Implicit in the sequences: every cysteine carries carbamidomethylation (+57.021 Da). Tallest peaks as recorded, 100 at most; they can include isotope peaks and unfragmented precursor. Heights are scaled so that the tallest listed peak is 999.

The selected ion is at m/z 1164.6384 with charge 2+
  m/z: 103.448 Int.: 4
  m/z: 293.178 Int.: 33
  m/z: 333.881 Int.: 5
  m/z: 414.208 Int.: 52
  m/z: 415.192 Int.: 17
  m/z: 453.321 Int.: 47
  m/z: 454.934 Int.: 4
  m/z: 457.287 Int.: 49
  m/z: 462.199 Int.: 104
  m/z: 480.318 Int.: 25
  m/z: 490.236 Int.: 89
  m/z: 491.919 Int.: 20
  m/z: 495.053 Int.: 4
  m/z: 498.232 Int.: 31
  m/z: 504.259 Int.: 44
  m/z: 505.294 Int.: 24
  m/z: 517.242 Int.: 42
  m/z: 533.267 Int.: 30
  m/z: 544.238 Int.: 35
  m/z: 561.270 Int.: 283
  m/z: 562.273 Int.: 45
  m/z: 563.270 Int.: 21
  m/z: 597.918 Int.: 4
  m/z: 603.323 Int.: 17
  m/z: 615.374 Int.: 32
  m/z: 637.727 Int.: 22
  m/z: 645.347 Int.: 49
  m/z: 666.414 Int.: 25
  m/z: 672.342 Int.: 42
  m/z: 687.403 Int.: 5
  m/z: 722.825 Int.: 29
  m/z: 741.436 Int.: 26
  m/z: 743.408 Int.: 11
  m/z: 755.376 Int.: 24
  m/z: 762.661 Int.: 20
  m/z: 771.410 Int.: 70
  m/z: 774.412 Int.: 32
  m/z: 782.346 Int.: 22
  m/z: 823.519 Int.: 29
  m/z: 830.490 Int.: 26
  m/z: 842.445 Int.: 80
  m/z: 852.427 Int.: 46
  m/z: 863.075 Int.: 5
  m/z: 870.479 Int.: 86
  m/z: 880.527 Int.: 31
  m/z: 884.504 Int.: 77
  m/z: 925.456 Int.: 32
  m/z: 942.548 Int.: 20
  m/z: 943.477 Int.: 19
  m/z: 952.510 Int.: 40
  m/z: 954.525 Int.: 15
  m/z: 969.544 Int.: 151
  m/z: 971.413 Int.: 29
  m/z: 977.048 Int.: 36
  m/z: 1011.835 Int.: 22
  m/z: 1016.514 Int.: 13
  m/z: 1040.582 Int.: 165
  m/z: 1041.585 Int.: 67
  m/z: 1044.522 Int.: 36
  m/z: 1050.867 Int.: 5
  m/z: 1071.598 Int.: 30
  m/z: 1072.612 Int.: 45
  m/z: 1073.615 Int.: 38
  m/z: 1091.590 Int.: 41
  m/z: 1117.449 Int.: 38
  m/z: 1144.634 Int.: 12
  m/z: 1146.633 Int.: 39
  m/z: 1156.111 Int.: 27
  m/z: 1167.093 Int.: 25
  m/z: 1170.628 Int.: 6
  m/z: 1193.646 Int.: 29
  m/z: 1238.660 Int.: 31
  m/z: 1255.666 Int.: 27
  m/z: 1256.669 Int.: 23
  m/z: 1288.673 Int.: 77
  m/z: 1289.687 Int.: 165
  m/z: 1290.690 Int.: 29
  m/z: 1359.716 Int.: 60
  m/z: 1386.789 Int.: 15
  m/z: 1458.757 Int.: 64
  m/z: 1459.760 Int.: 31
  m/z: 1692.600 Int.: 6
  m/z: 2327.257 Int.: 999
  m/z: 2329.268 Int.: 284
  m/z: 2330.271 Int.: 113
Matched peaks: 462.20 (int EFNA) | 480.32 (int PLVVA) | 490.24 (b4) | 504.26 (y4) | 544.24 (b5-NH3) | 561.27 (b5) | 562.27 (b5 isotope) | 603.32 (y5) | 743.41 (a7) | 771.41 (b7) | 870.48 (b8) | 884.50 (y16^2+) | 952.51 (b9-NH3) | 969.54 (b9) | 977.05 (y18^2+) | 1040.58 (b10) | 1041.59 (b10 isotope) | 1156.11 (parent-NH3^2+) | 1288.67 (y11) | 1359.72 (y12) | 1458.76 (y13) | 1459.76 (y13 isotope)
Assignment: VEFNAPLVVAPPTYNIVDELK
Chance of being right: 0.90
Alternative assignments: none found
Formula: C109H170N24O32 | Monoisotopic mass: 2327.2413 Da | Intensity explained: 34% | Protein's organism: Flavobacterium johnsoniae

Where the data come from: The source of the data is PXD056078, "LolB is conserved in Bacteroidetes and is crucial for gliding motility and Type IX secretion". The sample was sourced from Flavobacterium johnsoniae. The digestion used trypsin. Analysis was carried out on timsTOF Pro.